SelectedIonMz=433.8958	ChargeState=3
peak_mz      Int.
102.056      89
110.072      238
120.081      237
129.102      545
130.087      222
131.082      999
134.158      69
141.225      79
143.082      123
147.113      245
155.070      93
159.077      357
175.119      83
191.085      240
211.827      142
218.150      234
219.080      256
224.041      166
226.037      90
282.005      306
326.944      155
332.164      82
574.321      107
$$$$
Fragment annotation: E immonium 102.056 | H immonium 110.072 | y1-H2O 129.102 | y1-NH3 130.087 | a2 131.082 | y1 147.113 | b2 159.077 | internal SM-CO 191.085 | y2 218.150 | internal SM 219.080 | internal SML 332.164 | y6 574.321
Peptide: SASMLVHGIGEAK [highly likely, 90%]
Modifications: none
Molecular formula: C55H94N16O18S
Calculated mass: 1298.6653 Da
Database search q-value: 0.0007
Protein's organism: Bacillus subtilis
Neutral mass: 1298.666 Da
Residues the ladder does not order: S1-A2, S3-H7, G8-E11

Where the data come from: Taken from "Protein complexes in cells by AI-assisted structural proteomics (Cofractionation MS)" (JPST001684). Species of origin: Bacillus subtilis subsp. subtilis str. 168. Conditions of this sample: strain: 168. The proteins were cleaved with trypsin. The instrument used was Q Exactive.